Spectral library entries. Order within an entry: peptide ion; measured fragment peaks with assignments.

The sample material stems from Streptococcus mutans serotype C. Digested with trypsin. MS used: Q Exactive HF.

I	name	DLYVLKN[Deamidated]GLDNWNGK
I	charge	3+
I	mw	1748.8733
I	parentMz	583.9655
picco 129.102 int. 75 = y1-H2O
picco 130.065 int. 5
picco 130.086 int. 3 = y1-NH3
picco 136.076 int. 85 = immonium Y
picco 141.102 int. 5
picco 143.118 int. 21
picco 147.112 int. 10 = y1
picco 156.102 int. 3
picco 159.092 int. 8 = immonium W
picco 169.133 int. 3
picco 171.113 int. 24
picco 175.119 int. 9
picco 183.113 int. 5
picco 185.164 int. 22
picco 186.124 int. 3 = y2-H2O
picco 199.107 int. 13
picco 199.180 int. 10
picco 201.123 int. 100 = a2
picco 204.134 int. 10 = y2
picco 211.143 int. 3
picco 213.160 int. 13
picco 225.160 int. 10
picco 227.102 int. 24
picco 229.118 int. 22 = b2
picco 232.141 int. 3
picco 235.144 int. 23
picco 241.083 int. 3
picco 242.186 int. 16
picco 244.164 int. 3
picco 263.139 int. 47
picco 270.180 int. 30
picco 283.140 int. 5
picco 286.142 int. 3 = int. N[Deamidated]GL
picco 303.650 int. 15
picco 303.768 int. 3
picco 318.177 int. 14 = y3
picco 340.188 int. 5
picco 392.181 int. 10 = b3
picco 414.234 int. 4 = int. LKN[Deamidated]G
picco 498.340 int. 4
picco 502.271 int. 33
picco 504.253 int. 3 = y4
picco 571.815 int. 10
picco 573.782 int. 5 = y10++
picco 599.348 int. 4
picco 617.299 int. 15
picco 630.317 int. 9 = y11++
picco 636.341 int. 4
picco 675.860 int. 5
picco 676.360 int. 9
picco 679.861 int. 4 = y12++
picco 684.862 int. 45
picco 730.379 int. 24
picco 733.317 int. 5 = y6
picco 741.410 int. 4
picco 833.418 int. 3
picco 858.469 int. 3
picco 903.434 int. 19 = y8
picco 904.452 int. 12
picco 915.507 int. 18
picco 1001.428 int. 10 = y9-NH3
picco 1018.458 int. 38 = y9
picco 1029.548 int. 20
picco 1142.612 int. 11
picco 1146.548 int. 3 = y10
picco 1271.657 int. 3
picco 1368.697 int. 3
Reliability: very high, 98%